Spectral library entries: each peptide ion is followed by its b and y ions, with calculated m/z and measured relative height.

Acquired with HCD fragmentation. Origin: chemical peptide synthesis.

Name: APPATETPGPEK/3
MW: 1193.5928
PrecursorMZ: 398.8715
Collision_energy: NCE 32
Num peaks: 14
147.113 20 y1
169.097 37 b2
187.108 5 y3++
264.145 60 y5++
266.150 7 b3
276.155 7 y2
337.187 4 b4
373.208 39 y3
430.230 56 y4
527.282 100 y5
562.285 2 y11++
567.277 3 b6
628.330 7 y6
822.399 2 b9

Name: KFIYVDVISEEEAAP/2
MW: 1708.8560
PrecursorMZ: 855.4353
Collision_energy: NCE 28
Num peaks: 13
116.071 100 y1
187.108 48 y2
389.255 9 b3
597.824 14 b10++
651.386 34 b5
662.345 34 b11++
726.866 26 b12++
766.413 13 b6
865.482 45 b7
978.566 78 b8
1065.598 17 b9
1194.641 25 b10
1323.683 17 b11

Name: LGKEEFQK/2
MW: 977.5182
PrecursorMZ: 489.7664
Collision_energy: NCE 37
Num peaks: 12
147.113 100 y1
171.113 22 b2
275.171 15 y2
404.714 19 y6++
422.240 24 y3
433.224 45 y7++
551.282 25 y4
557.293 11 b5
680.325 45 y5
704.361 13 b6
808.420 16 y6
865.441 53 y7